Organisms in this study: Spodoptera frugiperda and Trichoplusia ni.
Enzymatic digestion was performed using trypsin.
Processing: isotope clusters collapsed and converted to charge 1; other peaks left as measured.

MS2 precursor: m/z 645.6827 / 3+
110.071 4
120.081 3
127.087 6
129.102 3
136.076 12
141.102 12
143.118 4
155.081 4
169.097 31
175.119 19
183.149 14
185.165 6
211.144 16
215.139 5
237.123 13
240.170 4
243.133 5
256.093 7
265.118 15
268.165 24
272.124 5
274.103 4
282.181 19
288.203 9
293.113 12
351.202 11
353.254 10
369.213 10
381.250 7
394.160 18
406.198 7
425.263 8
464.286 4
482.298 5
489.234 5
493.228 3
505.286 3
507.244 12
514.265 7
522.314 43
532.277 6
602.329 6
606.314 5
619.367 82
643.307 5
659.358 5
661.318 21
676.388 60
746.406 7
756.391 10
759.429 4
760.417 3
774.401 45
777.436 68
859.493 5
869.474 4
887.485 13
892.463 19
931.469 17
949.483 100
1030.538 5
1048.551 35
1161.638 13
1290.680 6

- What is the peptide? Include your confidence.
  LPAVTYELVGDTGPPHLR
Chance of being right: 99%
Runners-up: n/a

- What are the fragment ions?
  Imm-H	110.071
internal-GP-CO	127.087
Imm-Y	136.076
internal-PA-CO	141.102
internal-GP	155.081
internal-PA	169.097
y1	175.119
a2	183.149
b2	211.144
internal-EL-CO	215.139
internal-TY-CO	237.123
internal-EL	243.133
internal-GDT-H2O	256.093
internal-TY	265.118
internal-PAV	268.165
internal-VGD	272.124
internal-GDT	274.103
b3	282.181
y2	288.203
internal-YE	293.113
a4	353.254
internal-PAVT	369.213
b4	381.250
internal-TYE	394.160
internal-YEL	406.198
y3	425.263
b5-H2O	464.286
b5	482.298
internal-VTYE	493.228
y4-NH3	505.286
internal-TYEL	507.244
y4	522.314
internal-PAVTY	532.277
y5	619.367
y6-NH3	659.358
internal-PAVTYE	661.318
y6	676.388
a7	746.406
b7-H2O	756.391
y7-H2O	759.429
y7-NH3	760.417
b7	774.401
y7	777.436
a8	859.493
b8-H2O	869.474
b8	887.485
y8	892.463
y9-H2O	931.469
y9	949.483
y10-H2O	1030.538
y10	1048.551
y11	1161.638
y12	1290.680

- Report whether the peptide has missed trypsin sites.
  None were missed.

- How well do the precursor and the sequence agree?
  Referenced to the computed m/z of 645.6827, the error is +0.1 ppm.